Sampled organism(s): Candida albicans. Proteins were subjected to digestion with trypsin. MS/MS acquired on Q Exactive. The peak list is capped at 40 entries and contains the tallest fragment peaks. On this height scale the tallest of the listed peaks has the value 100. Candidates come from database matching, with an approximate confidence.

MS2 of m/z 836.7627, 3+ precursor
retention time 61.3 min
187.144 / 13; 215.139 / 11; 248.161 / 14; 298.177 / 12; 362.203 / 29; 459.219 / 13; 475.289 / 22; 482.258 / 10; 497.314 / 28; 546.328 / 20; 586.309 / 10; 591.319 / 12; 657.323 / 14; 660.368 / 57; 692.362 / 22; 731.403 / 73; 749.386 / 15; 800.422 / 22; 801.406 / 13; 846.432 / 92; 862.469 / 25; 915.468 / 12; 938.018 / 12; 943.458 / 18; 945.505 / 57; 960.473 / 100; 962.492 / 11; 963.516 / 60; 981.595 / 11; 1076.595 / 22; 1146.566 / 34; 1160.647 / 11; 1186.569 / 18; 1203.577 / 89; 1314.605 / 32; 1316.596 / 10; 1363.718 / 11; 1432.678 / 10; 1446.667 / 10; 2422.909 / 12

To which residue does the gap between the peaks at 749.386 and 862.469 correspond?
They sit 113.083 apart, and that matches leucine or isoleucine (L/I) (residue mass 113.084).

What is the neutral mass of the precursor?
2507.266 Da, from (m/z − 1.00728) × 3.

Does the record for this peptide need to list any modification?
Yes, it is modified: deamidation on N16.

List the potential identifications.
YLDKATGLTLTQGWNN[Deamidated]ANALNTK
Conf.: 0.98
Also possible: -

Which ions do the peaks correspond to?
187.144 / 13 internal-LT-CO; 215.139 / 11 internal-LT; 248.161 / 14 y2; 298.177 / 12 unassigned; 362.203 / 29 y3; 459.219 / 13 unassigned; 475.289 / 22 y4; 482.258 / 10 b9^2; 497.314 / 28 unassigned; 546.328 / 20 y5; 586.309 / 10 unassigned; 591.319 / 12 b5; 657.323 / 14 y12-H2O^2; 660.368 / 57 y6; 692.362 / 22 b6; 731.403 / 73 y7; 749.386 / 15 b7; 800.422 / 22 unassigned; 801.406 / 13 unassigned; 846.432 / 92 y8; 862.469 / 25 b8; 915.468 / 12 unassigned; 938.018 / 12 unassigned; 943.458 / 18 y9-NH3; 945.505 / 57 b9-H2O; 960.473 / 100 y9; 962.492 / 11 unassigned; 963.516 / 60 b9; 981.595 / 11 unassigned; 1076.595 / 22 b10; 1146.566 / 34 y10; 1160.647 / 11 unassigned; 1186.569 / 18 unassigned; 1203.577 / 89 y11; 1314.605 / 32 y12-NH3; 1316.596 / 10 unassigned; 1363.718 / 11 unassigned; 1432.678 / 10 y13; 1446.667 / 10 unassigned; 2422.909 / 12 unassigned

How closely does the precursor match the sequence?
Calculated m/z: 836.7625; error: +0.3 ppm.